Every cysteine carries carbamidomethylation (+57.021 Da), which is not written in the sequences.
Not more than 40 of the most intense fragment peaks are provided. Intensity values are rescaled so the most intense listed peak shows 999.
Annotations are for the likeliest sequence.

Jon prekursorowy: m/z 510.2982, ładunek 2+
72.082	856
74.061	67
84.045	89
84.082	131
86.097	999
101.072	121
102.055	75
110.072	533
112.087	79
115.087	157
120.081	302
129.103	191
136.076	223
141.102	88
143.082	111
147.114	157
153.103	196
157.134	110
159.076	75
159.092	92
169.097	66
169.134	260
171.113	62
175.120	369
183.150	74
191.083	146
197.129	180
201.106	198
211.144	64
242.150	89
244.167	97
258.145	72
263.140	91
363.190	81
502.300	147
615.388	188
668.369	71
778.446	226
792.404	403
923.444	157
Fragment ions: [(175.120, "y(1) +R"), (502.300, "y(4) +VLD"), (615.388, "y(5) +L"), (778.446, "y(6) +Y"), (143.082, "b(2) +AA"), (242.150, "b(3) +V"), (115.087, "a(2)"), (171.113, "internal AV"), (263.140, "internal VY"), (72.082, "imm. V"), (86.097, "imm. L/I"), (112.087, "imm. R-NH3"), (136.076, "imm. Y")]
Top candidate: AAVYLVLDR
Match confidence: 0.99
Close rivals: nothing close
Formula: C47H78N12O13
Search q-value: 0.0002
From protein: von Willebrand factor type A domain protein (SRIMR7_20300, A0ABY3Z3F5)
Location: 286-294
Species: Streptomyces rimosus
Order taken from the database: V6-D8

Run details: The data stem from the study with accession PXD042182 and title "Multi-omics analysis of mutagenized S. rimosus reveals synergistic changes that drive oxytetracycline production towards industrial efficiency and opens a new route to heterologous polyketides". The sample derives from Streptomyces rimosus subsp. rimosus. Sample conditions: material: cells. Proteolytic enzyme: trypsin. Measured on Q Exactive HF. Multiply charged fragments may be listed at their singly charged m/z, since the data were charge-deconvoluted.